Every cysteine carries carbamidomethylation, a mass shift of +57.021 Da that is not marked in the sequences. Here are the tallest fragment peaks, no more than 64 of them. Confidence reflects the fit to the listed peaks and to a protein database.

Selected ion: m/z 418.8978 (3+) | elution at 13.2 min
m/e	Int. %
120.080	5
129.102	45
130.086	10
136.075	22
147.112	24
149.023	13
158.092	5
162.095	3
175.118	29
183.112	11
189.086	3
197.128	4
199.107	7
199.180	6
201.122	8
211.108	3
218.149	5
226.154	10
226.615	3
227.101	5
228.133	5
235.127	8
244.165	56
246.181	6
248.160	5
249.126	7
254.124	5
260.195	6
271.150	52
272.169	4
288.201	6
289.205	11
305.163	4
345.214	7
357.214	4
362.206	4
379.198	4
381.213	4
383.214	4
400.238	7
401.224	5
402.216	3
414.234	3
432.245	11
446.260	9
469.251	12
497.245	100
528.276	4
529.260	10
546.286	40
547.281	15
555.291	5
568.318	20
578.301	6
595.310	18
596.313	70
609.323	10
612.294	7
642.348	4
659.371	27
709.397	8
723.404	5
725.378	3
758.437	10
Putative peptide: RNPEVLNSTPK, near certain
PTMs: none
Chemical formula: C53H91N17O18
Bonds covered: 8 of 10
Neutral mass: 1253.672 Da
Order not fixed by the main ion series: R1-N2, P3-E4
Interpreted peaks: y1-H2O 129.102, y1-NH3 130.086, y1 147.112, int. ST 189.086, int. TP 199.107, y2-H2O 226.154, int. PE 227.101, int. LN 228.133, y2 244.165, b4++ 249.126, b2-NH3 254.124, b2 271.150, y3 345.214, y4-H2O 414.234, y4 432.245, a4 469.251, b4 497.245, y5-H2O 528.276, y5-NH3 529.260, y5 546.286, a5 568.318, b5-H2O 578.301, b5 596.313, y6-NH3 642.348, y6 659.371, b6 709.397, y7 758.437

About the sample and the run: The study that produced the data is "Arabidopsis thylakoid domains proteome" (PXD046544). Origin (species): Arabidopsis thaliana. Sample conditions: strain: Col-0; genotype: wild type; material: thylakoid stroma lamellae fraction. The peptides come from proteins digested with trypsin. Tandem mass spectra were obtained on Q Exactive by means of HCD fragmentation.